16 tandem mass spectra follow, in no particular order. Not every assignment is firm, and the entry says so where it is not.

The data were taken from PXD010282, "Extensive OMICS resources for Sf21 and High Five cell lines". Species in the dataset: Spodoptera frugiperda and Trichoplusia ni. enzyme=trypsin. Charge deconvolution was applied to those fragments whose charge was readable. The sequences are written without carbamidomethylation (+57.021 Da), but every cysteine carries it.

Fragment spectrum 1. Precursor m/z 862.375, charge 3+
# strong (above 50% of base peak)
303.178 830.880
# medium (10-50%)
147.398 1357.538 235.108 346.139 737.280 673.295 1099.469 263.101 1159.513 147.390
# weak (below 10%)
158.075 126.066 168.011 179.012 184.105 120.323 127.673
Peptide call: unassigned
Neutral mass: 2584.103 Da

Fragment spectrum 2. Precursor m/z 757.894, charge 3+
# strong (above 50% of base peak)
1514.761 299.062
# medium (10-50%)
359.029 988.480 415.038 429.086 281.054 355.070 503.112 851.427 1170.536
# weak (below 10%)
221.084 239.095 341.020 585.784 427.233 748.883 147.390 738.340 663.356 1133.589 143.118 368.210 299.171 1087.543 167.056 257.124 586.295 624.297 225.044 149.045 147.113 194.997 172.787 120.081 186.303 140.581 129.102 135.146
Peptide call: none found
Neutral mass: 2270.660 Da

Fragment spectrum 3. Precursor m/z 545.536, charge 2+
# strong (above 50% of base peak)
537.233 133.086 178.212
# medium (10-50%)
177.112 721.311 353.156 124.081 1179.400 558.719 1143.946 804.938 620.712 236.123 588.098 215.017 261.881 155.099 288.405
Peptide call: unidentified
Neutral mass: 1089.057 Da

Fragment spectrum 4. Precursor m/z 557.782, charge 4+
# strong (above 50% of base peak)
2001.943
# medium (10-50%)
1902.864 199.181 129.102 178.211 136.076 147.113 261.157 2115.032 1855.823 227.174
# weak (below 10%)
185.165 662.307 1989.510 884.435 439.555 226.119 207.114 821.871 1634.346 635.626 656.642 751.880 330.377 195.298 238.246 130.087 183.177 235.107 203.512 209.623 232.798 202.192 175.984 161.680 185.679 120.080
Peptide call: not identified
Neutral mass: 2227.099 Da

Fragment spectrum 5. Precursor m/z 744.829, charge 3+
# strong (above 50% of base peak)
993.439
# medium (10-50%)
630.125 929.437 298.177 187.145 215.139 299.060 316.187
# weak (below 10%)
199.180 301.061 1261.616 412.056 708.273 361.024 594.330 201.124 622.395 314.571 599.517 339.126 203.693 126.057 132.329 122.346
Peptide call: unknown
Neutral mass: 2231.465 Da

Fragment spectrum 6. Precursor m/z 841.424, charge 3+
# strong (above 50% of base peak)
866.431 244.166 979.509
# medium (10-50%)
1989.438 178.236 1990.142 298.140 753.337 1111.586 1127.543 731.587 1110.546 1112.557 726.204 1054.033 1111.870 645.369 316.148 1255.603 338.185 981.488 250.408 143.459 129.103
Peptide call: no peptide assigned
Neutral mass: 2521.250 Da

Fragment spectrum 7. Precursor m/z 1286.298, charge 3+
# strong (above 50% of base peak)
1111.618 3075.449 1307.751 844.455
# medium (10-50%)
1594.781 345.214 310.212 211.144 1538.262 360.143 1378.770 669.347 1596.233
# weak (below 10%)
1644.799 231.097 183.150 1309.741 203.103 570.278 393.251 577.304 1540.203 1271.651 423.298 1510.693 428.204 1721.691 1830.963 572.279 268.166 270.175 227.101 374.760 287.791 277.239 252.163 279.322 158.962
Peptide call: TEEPLVLGDTDEQEEGLATGEQHAPVPGLPGLTMPTK (prob. 90%)
Monoisotopic mass: 3855.8724 Da | Neutral mass: 3855.872 Da
Fragment matches: 183.15: int PL-28, 203.10: a(2), 211.14: int PL, 227.10: int EP, 231.10: b(2), 268.17: int APV, 310.21: int PLV, 345.21: y(3), 360.14: b(3), 423.30: int PLVL, 570.28: b(5), 577.30: y(5), 669.35: b(6), 844.46: y(8), 1111.62: y(11), 1307.75: y(13), 1378.77: y(14), 1538.26: y(30)(2+), 1594.78: y(31)(2+), 3075.45: y(30)

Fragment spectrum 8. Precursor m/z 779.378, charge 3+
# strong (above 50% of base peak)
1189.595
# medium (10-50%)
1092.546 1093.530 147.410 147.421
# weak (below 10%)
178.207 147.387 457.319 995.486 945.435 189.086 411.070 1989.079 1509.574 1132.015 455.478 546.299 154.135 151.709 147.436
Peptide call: unidentified
Neutral mass: 2335.112 Da

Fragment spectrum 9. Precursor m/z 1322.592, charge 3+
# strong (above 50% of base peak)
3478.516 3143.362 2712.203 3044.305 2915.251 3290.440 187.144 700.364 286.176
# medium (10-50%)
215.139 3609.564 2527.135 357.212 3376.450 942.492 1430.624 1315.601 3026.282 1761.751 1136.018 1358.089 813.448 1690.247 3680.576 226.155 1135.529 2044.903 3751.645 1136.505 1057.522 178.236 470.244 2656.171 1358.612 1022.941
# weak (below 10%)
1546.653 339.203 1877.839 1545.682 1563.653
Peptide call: TLAAMTSFVESDGEGAEPKPSVSEDDEEDELPARDEL (prob. 99%)
Monoisotopic mass: 3964.7532 Da | Neutral mass: 3964.754 Da
Fragment matches: 187.14: a(2), 215.14: b(2), 226.16: int PK, 286.18: b(3), 339.20: b(4)-18, 357.21: b(4), 470.24: b(5)-18, 700.36: y(6), 813.45: y(7), 942.49: y(8), 1022.94: y(18)(2+), 1057.52: y(9), 1135.53: y(20)(2+), 1315.60: y(11), 1430.62: y(12), 1545.68: y(13), 1563.65: y(29)-17(2+), 1761.75: y(15), 2044.90: y(18), 2527.14: y(23), 2656.17: y(24), 2915.25: y(27), 3026.28: y(28)-18, 3044.31: y(28), 3143.36: y(29), 3290.44: y(30), 3478.52: y(32), 3609.56: y(33), 3680.58: y(34), 3751.65: y(35)

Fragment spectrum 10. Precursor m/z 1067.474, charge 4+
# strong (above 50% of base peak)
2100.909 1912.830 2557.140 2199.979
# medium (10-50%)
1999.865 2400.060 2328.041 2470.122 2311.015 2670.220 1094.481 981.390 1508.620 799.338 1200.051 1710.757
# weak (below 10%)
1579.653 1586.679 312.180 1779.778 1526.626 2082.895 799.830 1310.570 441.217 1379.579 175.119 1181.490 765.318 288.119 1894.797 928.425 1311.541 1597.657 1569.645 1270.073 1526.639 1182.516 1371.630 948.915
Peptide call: QRSDYDTDLSESEAISAAQVTSPASAPSETEDESRDEHR (prob. 99%)
Monoisotopic mass: 4265.8705 Da | Neutral mass: 4265.867 Da
Fragment matches: 175.12: y(1), 288.12: int SEA, 312.18: y(2), 441.22: y(3), 765.32: b(6), 799.34: b(14)(2+), 928.43: y(7), 981.39: b(8), 1094.48: b(9), 1181.49: b(10), 1200.05: y(22)(2+), 1270.07: y(24)-18(2+), 1310.57: b(11), 1379.58: b(12)-18, 1508.62: b(13)-18, 1526.63: b(13), 1569.65: y(13)-17, 1579.65: b(14)-18, 1586.68: y(13), 1597.66: b(14), 1710.76: b(15), 1779.78: b(16)-18, 1894.80: y(17)-18, 1912.83: y(17), 1999.87: y(18), 2082.90: y(19)-18, 2100.91: y(19), 2199.98: y(20), 2311.02: y(21)-17, 2328.04: y(21), 2470.12: y(23), 2557.14: y(24), 2670.22: y(25)

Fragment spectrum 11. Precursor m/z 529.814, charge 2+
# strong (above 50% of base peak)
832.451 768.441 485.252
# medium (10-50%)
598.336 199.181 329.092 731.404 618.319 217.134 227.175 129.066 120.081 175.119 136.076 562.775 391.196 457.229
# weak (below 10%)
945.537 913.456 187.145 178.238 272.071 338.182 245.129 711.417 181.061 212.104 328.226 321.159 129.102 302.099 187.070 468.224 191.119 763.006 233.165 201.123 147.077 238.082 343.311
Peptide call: LLTLNISER (prob. 95%)
Monoisotopic mass: 1057.6132 Da | Neutral mass: 1057.613 Da
Fragment matches: 175.12: y(1), 199.18: a(2), 227.18: b(2), 328.23: b(3), 391.20: y(3), 618.32: y(5), 731.40: y(6), 832.45: y(7), 945.54: y(8)

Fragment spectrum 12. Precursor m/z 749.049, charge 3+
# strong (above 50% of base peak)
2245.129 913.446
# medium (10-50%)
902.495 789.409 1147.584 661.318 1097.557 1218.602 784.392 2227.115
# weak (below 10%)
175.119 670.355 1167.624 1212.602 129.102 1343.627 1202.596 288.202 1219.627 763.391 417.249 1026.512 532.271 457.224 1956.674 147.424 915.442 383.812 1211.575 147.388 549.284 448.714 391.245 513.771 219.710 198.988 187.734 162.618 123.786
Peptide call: unidentified
Neutral mass: 2244.125 Da

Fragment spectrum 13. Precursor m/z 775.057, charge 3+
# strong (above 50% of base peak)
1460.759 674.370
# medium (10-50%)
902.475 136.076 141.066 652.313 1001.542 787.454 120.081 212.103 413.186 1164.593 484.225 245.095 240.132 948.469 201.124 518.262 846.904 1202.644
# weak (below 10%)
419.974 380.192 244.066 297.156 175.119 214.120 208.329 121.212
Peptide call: unassigned
Neutral mass: 2322.149 Da

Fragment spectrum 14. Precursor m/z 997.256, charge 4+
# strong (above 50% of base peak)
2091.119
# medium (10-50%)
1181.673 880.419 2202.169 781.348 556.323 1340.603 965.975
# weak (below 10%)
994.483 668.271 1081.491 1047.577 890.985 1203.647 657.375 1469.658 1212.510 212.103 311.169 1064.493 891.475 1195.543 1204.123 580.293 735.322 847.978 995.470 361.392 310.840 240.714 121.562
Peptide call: [Acetyl]-SGTEHNIVNSMQQLSVQPNVSGPTEKPTQVVTPAVNR (prob. 90%)
Monoisotopic mass: 3984.9963 Da | Neutral mass: 3984.995 Da
Fragment matches: 212.10: int PN, 556.32: y(5), 657.38: y(6), 668.27: b(6), 781.35: b(7), 880.42: b(8), 890.99: y(17)(2+), 1081.49: b(10), 1181.67: y(11), 1212.51: b(11), 1340.60: b(12), 2091.12: y(20), 2202.17: y(21)-17

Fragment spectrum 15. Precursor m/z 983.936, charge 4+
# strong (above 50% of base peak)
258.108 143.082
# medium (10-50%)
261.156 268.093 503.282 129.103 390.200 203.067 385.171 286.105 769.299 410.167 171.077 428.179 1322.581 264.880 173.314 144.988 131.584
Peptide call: AADSTVETANEHSELNTSQADLDESM[Oxidation]ESNHTVIENK (prob. 60%)
Neutral mass: 3931.715 Da
Fragment matches: 129.10: y(1)-18, 143.08: b(2), 203.07: int DS, 258.11: b(3), 261.16: y(2), 390.20: y(3), 428.18: b(5)-18, 503.28: y(4)

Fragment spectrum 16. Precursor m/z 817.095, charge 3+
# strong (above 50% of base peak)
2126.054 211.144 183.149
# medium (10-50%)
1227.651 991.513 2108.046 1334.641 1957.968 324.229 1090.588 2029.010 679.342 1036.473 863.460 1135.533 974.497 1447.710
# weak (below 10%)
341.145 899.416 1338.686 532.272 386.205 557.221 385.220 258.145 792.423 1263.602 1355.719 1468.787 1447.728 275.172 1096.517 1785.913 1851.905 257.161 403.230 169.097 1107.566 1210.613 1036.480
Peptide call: no peptide assigned
Neutral mass: 2448.263 Da